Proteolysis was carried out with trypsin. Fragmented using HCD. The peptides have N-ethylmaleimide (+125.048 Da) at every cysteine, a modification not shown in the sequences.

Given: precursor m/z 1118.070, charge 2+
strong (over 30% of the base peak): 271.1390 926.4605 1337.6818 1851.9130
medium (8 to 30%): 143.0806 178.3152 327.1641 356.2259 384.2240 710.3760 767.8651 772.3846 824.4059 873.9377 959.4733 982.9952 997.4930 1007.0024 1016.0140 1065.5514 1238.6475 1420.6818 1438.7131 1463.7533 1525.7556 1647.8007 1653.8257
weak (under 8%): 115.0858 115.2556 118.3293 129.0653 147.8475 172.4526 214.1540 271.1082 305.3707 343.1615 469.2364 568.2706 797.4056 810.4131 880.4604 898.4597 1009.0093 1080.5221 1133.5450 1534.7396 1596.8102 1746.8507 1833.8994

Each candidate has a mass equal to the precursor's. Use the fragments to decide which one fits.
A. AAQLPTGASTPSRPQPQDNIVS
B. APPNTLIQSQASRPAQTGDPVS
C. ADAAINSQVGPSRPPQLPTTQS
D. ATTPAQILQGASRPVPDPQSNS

Pick A, AAQLPTGASTPSRPQPQDNIVS. Count of matched b and y ions: 21 for A, 2 for B, 1 for C and 1 for D.

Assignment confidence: 99%
Marked peaks:
| m/z | ion |
|---|---|
| 115.0858 | a2 |
| 129.0653 | int GA |
| 143.0806 | b2 |
| 271.1390 | b3 |
| 327.1641 | int PTGA |
| 343.1615 | int DNI |
| 356.2259 | a4 |
| 384.2240 | b4 |
| 568.2706 | int PQDNI |
| 710.3760 | b8 |
| 772.3846 | y7 |
| 797.4056 | b9 |
| 880.4604 | b10-18 |
| 898.4597 | b10 |
| 926.4605 | y18(2+) |
| 959.4733 | b19(2+) |
| 982.9952 | y19(2+) |
| 997.4930 | y9 |
| 1007.0024 | b20-18(2+) |
| 1016.0140 | b20(2+) |
| 1065.5514 | b21(2+) |
| 1238.6475 | b13 |
| 1337.6818 | y12 |
| 1438.7131 | y13 |
| 1463.7533 | b15 |
| 1525.7556 | y14 |
| 1596.8102 | y15 |
| 1653.8257 | y16 |
| 1833.8994 | y18-18 |
| 1851.9130 | y18 |